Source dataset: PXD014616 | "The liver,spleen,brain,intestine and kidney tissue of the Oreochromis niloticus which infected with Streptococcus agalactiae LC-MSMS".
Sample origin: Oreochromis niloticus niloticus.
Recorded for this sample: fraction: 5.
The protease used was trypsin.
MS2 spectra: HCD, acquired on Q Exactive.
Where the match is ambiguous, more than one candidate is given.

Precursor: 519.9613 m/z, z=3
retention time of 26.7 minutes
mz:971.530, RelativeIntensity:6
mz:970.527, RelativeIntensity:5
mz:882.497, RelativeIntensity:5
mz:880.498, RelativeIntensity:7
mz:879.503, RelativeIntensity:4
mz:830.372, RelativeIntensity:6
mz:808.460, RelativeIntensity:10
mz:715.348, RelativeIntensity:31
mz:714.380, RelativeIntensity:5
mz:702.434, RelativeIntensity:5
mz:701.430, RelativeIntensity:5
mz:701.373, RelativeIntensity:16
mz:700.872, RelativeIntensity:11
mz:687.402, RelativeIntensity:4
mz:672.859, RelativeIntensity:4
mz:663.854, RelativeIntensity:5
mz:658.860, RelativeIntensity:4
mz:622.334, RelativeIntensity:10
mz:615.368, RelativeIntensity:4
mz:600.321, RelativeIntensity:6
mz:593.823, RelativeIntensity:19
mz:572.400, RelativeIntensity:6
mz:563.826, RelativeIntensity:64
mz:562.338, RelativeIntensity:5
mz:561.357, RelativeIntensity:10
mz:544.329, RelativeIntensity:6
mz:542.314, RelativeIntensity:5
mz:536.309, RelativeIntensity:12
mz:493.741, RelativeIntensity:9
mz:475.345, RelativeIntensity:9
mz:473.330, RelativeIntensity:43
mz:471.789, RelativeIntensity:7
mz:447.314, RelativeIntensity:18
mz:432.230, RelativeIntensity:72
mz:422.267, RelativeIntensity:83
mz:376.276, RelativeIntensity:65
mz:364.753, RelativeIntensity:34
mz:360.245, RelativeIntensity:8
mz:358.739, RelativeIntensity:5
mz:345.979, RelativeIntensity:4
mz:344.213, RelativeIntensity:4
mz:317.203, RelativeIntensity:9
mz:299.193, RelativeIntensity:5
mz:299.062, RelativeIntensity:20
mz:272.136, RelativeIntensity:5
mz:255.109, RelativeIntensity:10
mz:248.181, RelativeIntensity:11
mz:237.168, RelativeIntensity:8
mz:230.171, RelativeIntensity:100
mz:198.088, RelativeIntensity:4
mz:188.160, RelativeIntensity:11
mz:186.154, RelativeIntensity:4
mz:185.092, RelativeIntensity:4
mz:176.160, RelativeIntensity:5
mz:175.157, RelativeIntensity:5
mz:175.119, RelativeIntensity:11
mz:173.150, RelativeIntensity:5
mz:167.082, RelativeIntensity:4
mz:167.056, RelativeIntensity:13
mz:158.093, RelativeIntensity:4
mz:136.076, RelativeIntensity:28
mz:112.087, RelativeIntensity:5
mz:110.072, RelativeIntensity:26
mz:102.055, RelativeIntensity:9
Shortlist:
1) (+229.16)-SDPADDRVPK(+229.16) | 99%
Molecular formula: C61[13C]8H114N16[15N]2O22 | Monoisotopic mass: 1556.8564 Da | Precursor mass error: +3.6 ppm | Protein match: Dynamin N-terminal domain-containing protein (LOC102082057, I3KDY7) | Organism: Oreochromis niloticus | Order taken from the database: P3-A4
Fragment matches: 112.087 -> imm R-NH3 | 230.171 -> whole tag | 237.168 -> y2++ | 272.136 -> internal DR | 317.203 -> b1 | 364.753 -> y4++ | 376.276 -> y1 | 422.267 -> y5++ | 432.230 -> b2 | 473.330 -> y2 | 493.741 -> b7++ | 563.826 -> y8++ | 572.400 -> y3 | 600.321 -> b4 | 715.348 -> b5 | 830.372 -> b6